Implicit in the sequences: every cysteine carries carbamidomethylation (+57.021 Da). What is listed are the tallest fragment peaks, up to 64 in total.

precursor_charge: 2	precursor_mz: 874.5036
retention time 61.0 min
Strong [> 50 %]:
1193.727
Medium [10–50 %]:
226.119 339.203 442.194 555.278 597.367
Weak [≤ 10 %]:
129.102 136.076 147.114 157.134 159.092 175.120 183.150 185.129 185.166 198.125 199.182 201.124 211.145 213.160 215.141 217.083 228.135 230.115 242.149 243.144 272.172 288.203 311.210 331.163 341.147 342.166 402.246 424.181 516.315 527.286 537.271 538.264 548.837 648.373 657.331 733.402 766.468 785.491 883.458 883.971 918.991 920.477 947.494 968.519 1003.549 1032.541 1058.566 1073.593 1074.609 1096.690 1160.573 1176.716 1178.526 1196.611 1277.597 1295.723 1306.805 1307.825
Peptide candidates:
- TDPQLPPTLGVLVELR [0.99]
Theoretical neutral mass: 1746.9880 Da
Intensity explained: 72%
From protein: Elongation factor Ts (tsf, Q0RDQ5)
Organism: Frankia alni
Order not fixed by the main ion series: T1-D2, P3-Q4, P7-L9, G10-L12, V13-E14
Explained peaks: {"y1": 175.120, "y2": 288.203, "y4": 516.315, "y7": 785.491, "y10²⁺": 548.837, "y11": 1193.727, "y11²⁺": 597.367, "y12": 1306.805, "y14²⁺": 766.468, "b2": 217.083, "b4": 442.194, "b5": 555.278, "b4-H2O": 424.181, "b5-H2O": 537.271, "a5": 527.286, "int(LP-CO)": 183.150, "int(VL-CO)": 185.166, "int(PQ-CO)": 198.125, "int(LP)": 211.145, "int(VL)": 213.160, "int(TL)": 215.141, "int(PQ)": 226.119, "int(QL)": 242.149, "int(PQL)": 339.203, "int(DPQ)": 341.147}

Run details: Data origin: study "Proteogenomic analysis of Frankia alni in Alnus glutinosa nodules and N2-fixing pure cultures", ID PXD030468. The biological material was derived from Frankia alni. Recorded for this sample: strain: ACN14a. Proteolysis: trypsin. These spectra were measured on Q Exactive HF.